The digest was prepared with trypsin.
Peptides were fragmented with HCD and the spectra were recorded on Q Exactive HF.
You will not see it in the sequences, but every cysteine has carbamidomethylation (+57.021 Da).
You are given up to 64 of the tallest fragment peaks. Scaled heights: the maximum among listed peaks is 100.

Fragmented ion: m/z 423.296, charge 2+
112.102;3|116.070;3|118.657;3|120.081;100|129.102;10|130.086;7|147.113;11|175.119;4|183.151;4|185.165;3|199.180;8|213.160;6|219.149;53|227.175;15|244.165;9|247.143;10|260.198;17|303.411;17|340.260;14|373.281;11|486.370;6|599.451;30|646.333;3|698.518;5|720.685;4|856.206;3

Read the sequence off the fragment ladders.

For precursor m/z 423.296 and charge 2+: neutral mass 844.577 Da.

With water plus a proton (19.018) as the starting point, the y ladder from the C-terminus reads:
y1 147.113: +128.095 = K
y2 260.198: +113.085 = L/I
y3 373.281: +113.083 = L/I
y4 486.370: +113.089 = L/I
y5 599.451: +113.081 = L/I
y6 698.518: +99.067 = V
Subtract the last y ion from the whole peptide (MH+): 147.07 = F

The match is the peptide FVLLILK. Its calculated mass is 844.579 Da. Caveat: nothing in these steps tells L from I.

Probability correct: 99%
Peaks accounted for: 147.113 y1 +K; 260.198 y2 +L; 373.281 y3 +I; 486.370 y4 +L; 599.451 y5 +L; 698.518 y6 +V; 247.143 b2 +FV; 129.102 y1-H2O; 130.086 y1-NH3; 219.149 a2; 185.165 int VL-CO; 199.180 int LL-CO; 213.160 int VL; 227.175 int LL; 340.260 int LLI; 120.081 imm. F